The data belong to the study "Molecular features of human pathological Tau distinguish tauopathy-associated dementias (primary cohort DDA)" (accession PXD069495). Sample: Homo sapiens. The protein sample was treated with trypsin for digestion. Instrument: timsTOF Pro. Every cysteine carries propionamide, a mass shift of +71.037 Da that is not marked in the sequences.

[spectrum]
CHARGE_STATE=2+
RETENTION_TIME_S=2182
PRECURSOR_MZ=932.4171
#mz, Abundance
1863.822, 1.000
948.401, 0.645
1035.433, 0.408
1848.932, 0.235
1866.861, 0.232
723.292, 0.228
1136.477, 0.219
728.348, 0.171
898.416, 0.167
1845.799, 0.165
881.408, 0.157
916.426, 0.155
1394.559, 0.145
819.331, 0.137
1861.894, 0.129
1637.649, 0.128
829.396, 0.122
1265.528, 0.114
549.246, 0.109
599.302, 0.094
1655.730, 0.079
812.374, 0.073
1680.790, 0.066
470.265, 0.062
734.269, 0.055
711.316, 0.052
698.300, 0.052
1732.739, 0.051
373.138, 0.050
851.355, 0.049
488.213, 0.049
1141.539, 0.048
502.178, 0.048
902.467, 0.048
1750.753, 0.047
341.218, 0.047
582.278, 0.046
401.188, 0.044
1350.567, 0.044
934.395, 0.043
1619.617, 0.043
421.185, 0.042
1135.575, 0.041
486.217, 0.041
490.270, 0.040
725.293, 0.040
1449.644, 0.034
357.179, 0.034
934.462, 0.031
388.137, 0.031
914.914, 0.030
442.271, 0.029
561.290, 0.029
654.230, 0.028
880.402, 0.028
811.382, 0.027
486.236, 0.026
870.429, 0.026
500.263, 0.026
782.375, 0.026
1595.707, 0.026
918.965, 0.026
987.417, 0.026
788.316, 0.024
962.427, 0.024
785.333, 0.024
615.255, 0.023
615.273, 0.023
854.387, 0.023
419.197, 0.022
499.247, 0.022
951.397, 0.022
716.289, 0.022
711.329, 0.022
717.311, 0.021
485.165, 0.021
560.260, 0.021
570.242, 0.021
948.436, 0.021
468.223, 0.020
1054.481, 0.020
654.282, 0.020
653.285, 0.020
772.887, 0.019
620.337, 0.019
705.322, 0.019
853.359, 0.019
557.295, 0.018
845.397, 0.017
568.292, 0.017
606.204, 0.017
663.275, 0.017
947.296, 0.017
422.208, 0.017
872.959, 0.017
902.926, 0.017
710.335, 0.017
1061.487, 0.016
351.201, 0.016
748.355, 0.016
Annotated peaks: y3+ +MDR (421.185), y4+ +Q (549.246), y5+ +C (723.292), y6+ +Q (851.355), y7+ +P (948.401), y8+ +S (1035.433), y9+ +T (1136.477), y10+ +E (1265.528), y11+ +E (1394.559), y13+ +NE (1637.649), y13++ (819.331), y14+ +L (1750.753), b3+ +ILN (341.218), b4+ +E (470.265), b5+ +E (599.302), b6+ +E (728.348), b7+ +T (829.396), b8+ +S (916.426), b10+ +PQ (1141.539), y14-H2O+ (1732.739), b5-NH3+ (582.278), b6-H2O+ (710.335), b6-NH3+ (711.316), b7-H2O+ (811.382), b7-NH3+ (812.374), b8-H2O+ (898.416), p+ (1863.822), internal LNE (357.179), internal NEE (373.138), internal EEE (388.137), internal LNEE (486.217), internal NEEE (502.178)
Peptide matches:
- ILNEEETSPQCQMDR	99%
PTMs: only the fixed ones; Molecular formula: C74H122N22O30S2; Explained intensity: 63%; Bonds covered: 12 of 14; Species: Homo sapiens; Order taken from the database: M13-R15